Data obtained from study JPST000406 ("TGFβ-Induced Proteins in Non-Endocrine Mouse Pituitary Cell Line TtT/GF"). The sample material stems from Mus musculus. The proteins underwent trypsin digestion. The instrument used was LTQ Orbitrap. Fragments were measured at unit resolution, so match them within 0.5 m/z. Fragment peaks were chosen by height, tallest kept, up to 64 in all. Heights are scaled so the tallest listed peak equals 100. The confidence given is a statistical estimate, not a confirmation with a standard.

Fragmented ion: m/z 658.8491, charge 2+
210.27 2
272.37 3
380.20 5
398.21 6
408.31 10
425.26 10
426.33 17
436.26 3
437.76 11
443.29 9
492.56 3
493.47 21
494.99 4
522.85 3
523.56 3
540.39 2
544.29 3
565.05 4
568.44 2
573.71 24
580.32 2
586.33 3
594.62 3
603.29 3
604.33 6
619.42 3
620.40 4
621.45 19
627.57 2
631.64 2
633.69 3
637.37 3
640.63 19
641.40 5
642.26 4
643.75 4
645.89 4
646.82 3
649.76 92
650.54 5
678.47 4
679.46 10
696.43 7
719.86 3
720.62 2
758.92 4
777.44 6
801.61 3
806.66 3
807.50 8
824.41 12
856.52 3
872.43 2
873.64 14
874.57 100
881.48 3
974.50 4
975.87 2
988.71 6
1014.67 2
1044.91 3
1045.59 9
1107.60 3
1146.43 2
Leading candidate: GLTGNPGVQGPEGK[+6.0201]
P(correct): 99%
Alternatives: n/a
Modifications: a heavy SILAC label on K14
Formula: C49[13C]6H91N17O20
Calculated monoisotopic mass: 1315.6828 Da
Precursor error: +0.7 ppm
Matched intensity: 71%
Cleavages seen: 9 of 13
From protein: Collagen alpha-2(V) chain (Col5a2, Q3U962)
Residues: 571-584
Protein's organism: Mus musculus
Order not fixed by the main ion series: G1-L2, G7-V8, P11-E12, G13-K14
Assigned peaks: y2 = 210.27; y4 = 436.26; y5 = 493.47; y6 = 621.45; y8 = 777.44; y9 = 874.57; y9^2+ = 437.76; y10 = 988.71; y11 = 1045.59; y12^2+ = 573.71; b5 = 443.29; b6 = 540.39; b8 = 696.43; b9 = 824.41; b10 = 881.48; b12 = 1107.60; y6-18 = 603.29; y6-17 = 604.33; y9-18 = 856.52; b5-18 = 425.26; b5-17 = 426.33; b7-17 = 580.32; b8-18 = 678.47; b8-17 = 679.46; b9-17 = 807.50; precursor-18^2+ = 649.76